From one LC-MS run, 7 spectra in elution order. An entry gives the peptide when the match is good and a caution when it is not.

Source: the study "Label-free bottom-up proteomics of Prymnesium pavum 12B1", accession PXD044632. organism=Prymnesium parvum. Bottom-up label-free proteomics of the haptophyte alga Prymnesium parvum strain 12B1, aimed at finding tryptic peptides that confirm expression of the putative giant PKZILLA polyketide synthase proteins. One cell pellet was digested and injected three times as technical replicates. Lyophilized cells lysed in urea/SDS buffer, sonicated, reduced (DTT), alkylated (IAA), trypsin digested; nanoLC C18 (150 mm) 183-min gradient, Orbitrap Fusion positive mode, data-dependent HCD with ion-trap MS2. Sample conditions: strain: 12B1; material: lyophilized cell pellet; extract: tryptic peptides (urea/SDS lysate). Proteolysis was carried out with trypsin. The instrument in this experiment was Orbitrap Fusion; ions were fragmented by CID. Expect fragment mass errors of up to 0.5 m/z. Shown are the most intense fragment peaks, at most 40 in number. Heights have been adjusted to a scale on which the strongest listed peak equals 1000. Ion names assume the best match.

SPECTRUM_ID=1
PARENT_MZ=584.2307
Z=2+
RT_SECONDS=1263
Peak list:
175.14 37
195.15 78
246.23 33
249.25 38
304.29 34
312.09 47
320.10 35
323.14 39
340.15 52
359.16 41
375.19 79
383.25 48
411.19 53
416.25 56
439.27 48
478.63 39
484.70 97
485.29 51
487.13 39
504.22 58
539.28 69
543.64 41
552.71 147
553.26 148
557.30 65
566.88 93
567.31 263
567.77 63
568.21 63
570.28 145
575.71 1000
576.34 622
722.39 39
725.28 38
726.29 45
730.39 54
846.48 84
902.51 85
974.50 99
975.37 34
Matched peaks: nothing assigned
Proposed peptide: none found

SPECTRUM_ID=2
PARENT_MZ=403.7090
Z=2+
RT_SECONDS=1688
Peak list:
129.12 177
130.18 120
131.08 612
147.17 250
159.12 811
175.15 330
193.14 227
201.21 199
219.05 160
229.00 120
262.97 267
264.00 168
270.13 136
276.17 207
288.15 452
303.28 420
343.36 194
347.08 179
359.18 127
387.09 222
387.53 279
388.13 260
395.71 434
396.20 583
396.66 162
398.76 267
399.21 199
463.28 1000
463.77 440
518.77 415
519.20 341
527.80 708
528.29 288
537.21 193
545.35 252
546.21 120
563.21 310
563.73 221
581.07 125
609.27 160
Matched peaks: nothing assigned
Proposed peptide: no confident match

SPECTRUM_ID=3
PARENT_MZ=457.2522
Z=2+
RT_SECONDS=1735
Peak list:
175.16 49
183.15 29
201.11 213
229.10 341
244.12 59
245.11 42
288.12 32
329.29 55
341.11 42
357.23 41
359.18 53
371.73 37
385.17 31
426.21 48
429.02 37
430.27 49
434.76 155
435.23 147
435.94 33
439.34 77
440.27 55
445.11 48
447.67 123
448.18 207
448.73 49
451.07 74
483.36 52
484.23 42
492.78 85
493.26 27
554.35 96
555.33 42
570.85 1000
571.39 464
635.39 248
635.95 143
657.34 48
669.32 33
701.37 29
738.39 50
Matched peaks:
mz,ion
175.16,y1
288.12,y2
359.18,y3
448.18,precursor-H2O^2
669.32,y6
Proposed peptide: [Acetyl]-MARPGALR, very low

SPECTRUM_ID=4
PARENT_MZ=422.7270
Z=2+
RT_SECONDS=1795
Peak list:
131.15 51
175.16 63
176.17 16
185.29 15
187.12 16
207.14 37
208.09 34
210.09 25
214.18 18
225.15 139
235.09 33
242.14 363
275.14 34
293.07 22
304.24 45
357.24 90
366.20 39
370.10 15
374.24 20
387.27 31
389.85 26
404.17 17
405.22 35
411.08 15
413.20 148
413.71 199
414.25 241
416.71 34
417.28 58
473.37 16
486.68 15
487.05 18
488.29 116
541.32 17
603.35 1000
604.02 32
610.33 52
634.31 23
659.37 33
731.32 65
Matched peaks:
mz,ion
175.16,y1
214.18,a2
225.15,b2-NH3
242.14,b2
304.24,y2
357.24,b3
366.20,y6^2
413.71,precursor-H2O^2
417.28,y3
488.29,y4
541.32,b5
603.35,y5
731.32,y6
Proposed peptide: LQDALER, high
Chemical formula: C35H61N11O13
Precursor mass error: -6.6 ppm
Residues whose order the peaks leave open: none

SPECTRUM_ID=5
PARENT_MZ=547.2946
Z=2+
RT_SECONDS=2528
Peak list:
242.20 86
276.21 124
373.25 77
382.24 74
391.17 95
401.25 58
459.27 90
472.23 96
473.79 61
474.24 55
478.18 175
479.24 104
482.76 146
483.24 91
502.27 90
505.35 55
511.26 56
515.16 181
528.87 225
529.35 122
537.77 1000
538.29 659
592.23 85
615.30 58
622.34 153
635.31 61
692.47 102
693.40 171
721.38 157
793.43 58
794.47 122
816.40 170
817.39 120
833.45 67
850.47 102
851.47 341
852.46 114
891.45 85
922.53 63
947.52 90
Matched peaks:
mz,ion
242.20,b3-H2O
373.25,b4
459.27,y4
472.23,b5
538.29,precursor-H2O^2
622.34,y5
635.31,b6
721.38,y6
891.45,y8
947.52,b9
Proposed peptide: TTGLVYSPQK, high
Chemical formula: C49H80N12O16
Precursor mass error: -6.3 ppm
Residues whose order the peaks leave open: G3-L4, S7-Q9

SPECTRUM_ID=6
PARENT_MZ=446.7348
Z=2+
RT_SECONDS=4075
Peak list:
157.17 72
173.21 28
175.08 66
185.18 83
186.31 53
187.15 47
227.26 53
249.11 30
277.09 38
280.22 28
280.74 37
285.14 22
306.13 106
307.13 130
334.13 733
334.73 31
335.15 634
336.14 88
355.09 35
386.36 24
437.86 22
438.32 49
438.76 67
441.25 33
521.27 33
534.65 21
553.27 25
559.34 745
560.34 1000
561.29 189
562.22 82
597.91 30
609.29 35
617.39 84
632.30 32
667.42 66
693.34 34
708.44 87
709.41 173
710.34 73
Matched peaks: nothing assigned
Proposed peptide: not identified

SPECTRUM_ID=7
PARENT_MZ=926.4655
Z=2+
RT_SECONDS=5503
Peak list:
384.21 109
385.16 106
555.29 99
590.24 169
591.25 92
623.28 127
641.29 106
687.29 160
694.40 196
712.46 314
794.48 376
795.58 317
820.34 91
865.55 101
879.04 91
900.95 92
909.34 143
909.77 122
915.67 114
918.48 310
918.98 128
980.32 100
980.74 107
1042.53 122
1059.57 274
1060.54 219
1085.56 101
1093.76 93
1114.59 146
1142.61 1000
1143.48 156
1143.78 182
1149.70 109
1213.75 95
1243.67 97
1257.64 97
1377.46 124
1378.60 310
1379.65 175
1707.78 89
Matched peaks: nothing assigned
Proposed peptide: no confident match